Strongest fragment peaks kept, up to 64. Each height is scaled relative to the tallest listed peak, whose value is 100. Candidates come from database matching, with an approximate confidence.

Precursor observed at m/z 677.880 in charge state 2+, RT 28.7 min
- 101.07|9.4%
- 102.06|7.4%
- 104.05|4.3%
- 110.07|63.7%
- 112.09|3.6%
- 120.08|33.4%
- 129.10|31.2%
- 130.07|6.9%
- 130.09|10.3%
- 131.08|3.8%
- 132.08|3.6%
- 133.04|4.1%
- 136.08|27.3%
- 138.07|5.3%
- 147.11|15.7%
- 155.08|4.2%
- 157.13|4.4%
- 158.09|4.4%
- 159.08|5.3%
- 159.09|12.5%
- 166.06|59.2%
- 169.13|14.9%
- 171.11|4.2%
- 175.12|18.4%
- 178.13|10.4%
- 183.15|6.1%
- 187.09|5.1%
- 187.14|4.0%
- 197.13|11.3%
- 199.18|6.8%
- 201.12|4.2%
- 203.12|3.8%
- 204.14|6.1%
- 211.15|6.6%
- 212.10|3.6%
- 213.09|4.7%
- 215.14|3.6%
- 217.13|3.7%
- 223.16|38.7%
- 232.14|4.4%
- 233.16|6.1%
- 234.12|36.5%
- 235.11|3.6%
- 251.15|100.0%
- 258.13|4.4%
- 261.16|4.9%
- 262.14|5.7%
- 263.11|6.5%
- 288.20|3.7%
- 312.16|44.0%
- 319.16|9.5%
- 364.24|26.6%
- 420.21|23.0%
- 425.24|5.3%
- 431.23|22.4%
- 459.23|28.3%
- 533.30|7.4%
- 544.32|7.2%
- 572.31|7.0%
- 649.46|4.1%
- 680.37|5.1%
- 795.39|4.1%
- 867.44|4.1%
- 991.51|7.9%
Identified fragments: 147.11 = y1+ +K | 262.14 = y2+ +D | 319.16 = y3+ +G | 420.21 = y4+ +T | 533.30 = y5+ +I | 680.37 = y6+ +F | 795.39 = y7+ +D | 991.51 = y9+ +PV | 251.15 = b2+ +IH | 364.24 = b3+ +L | 129.10 = y1-H2O+ | 130.09 = y1-NH3+ | 223.16 = a2+ | 131.08 = TG-CO internal | 159.08 = TG internal | 169.13 = PV-CO internal | 183.15 = LP-CO internal | 187.14 = IT-CO internal | 197.13 = PV internal | 211.15 = LP internal | 215.14 = IT internal | 233.16 = FI-CO internal | 235.11 = DF-CO internal | 261.16 = FI internal | 263.11 = DF internal | 312.16 = PVD internal | 425.24 = LPVD internal | 459.23 = PVDF internal | 572.31 = PVDFI internal | 110.07 = immonium H | 120.08 = immonium F
Rank 1: IHLPVDFITGDK
Confidence: 99%
Mods: none
Elemental formula: C63H99N15O18
Monoisotopic mass: 1353.7293 Da
Share of listed intensity explained: 63%
Bonds covered: 9 of 11
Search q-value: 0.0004
Species: Clonorchis sinensis
Order taken from the database: I1-H2, P4-V5

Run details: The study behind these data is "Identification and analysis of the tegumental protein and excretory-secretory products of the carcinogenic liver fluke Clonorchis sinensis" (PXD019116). The study covers Rattus norvegicus and Clonorchis sinensis. Proteome characterisation of adult Clonorchis sinensis liver flukes, a carcinogenic parasite, to find excretory-secretory products, tegument proteins and outer surface proteins. Three fractions were each analysed once: 6-h culture supernatant, sequentially extracted tegument, and surface-biotinylated proteins purified by streptavidin. Proteins in urea lysis buffer were acetone precipitated, reduced, alkylated and trypsin digested, then desalted on Strata X SPE. NanoLC (EASY-nLC 1000, C18) coupled to an LTQ Orbitrap Elite, data-dependent top-20 HCD. Sample conditions: time: adult stage. Digestion: trypsin. The data come from LTQ Orbitrap Elite.